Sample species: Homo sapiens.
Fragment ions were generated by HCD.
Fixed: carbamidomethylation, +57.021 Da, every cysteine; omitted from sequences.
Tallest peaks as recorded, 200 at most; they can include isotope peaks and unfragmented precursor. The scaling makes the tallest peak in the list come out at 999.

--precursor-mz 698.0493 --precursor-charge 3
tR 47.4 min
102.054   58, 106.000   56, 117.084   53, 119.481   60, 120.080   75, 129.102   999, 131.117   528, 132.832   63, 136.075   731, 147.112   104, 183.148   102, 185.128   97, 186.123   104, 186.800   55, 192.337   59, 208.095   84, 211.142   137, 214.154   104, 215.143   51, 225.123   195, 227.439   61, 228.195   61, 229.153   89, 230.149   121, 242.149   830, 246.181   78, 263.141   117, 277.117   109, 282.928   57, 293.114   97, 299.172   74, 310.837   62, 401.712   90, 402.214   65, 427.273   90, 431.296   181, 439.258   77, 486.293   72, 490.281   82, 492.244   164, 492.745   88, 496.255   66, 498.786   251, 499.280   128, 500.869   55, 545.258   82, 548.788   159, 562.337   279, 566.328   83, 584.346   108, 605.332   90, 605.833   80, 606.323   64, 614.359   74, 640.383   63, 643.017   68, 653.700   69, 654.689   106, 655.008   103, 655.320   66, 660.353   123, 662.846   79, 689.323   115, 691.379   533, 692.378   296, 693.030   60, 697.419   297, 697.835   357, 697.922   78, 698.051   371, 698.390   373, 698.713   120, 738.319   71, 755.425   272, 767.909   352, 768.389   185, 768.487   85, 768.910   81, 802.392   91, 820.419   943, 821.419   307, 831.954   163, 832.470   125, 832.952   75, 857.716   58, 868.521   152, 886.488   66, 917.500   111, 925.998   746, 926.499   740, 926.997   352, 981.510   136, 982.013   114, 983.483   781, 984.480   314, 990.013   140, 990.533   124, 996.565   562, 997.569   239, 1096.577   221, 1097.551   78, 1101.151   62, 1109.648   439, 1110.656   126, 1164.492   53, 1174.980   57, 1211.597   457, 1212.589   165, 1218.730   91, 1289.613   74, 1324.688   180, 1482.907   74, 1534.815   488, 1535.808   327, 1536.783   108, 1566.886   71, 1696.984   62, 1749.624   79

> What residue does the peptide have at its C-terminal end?
Lysine, written K.

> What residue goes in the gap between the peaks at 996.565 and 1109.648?
The separation is 113.083, consistent with leucine or isoleucine (L/I) at residue mass 113.084.

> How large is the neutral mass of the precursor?
Computed: 2091.126 Da. Method: (m/z − 1.00728) × 3.

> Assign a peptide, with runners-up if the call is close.
LQSTKPIIDLYEEMGKVK
Match confidence: 99%

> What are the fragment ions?
- 102.05: immonium E
- 129.10: y1-18
- 136.08: immonium Y
- 147.11: y1
- 183.15: int(PI-28)
- 186.12: int(GK)
- 211.14: int(PI)
- 214.15: a2
- 225.12: b2-17
- 229.15: y2-17
- 230.15: int(TK)
- 242.15: b2
- 246.18: y2
- 293.11: int(YE)
- 401.71: y7-18^2
- 402.21: y7-18^2+i
- 431.30: y4
- 490.28: b9-17^2
- 492.24: y8^2
- 492.75: y8^2+i
- 498.79: b9^2
- 548.79: y9^2
- 562.34: y5
- 660.35: y17^3
- 662.85: y11^2
- 691.38: y6
- 692.38: y6+i
- 698.05: prec^3
- 698.39: prec^3+i
- 767.91: y13^2
- 820.42: y7
- 821.42: y7+i
- 831.95: y14^2
- 926.00: y16^2
- 926.50: y16^2+i
- 927.00: y16^2+2i
- 981.51: y17-17^2
- 982.01: y17-17^2+i
- 983.48: y8
- 984.48: y8+i
- 990.01: y17^2
- 996.57: b9
- 997.57: b9+i
- 1096.58: y9
- 1109.65: b10
- 1110.66: b10+i
- 1211.60: y10
- 1324.69: y11
- 1534.82: y13
- 1535.81: y13+i